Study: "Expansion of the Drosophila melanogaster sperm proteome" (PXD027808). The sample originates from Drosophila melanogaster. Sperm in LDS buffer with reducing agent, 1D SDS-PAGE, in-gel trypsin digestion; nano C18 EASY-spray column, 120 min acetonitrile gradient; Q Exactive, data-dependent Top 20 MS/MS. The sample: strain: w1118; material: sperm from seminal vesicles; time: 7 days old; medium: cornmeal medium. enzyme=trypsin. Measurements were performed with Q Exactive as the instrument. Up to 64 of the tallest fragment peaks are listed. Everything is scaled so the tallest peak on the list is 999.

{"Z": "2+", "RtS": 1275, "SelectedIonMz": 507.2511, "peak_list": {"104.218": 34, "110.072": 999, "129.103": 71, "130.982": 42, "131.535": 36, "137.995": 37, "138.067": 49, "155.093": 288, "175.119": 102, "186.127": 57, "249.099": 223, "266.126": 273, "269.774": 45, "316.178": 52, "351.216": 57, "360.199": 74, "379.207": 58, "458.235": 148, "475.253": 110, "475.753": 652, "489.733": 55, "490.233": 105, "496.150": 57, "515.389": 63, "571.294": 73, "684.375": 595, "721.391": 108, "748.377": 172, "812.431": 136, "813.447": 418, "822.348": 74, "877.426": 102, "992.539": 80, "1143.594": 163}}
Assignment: HQIM[Oxidation]QGQR (confident, 99%)
Modifications: oxidation on M4; Chemical formula: C40H68N16O13S; Theoretical neutral mass: 1012.4872 Da; Precursor mass error: +0.4 ppm; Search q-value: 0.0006; Neutral mass: 1012.488 Da
Assignments:
- 110.072: immonium H
- 175.119: y1
- 249.099: b2-NH3
- 266.126: b2
- 351.216: a3
- 360.199: y3
- 379.207: b3
- 475.253: p-CH4SO^2
- 571.294: y5-CH4SO
- 684.375: y6-CH4SO
- 748.377: y6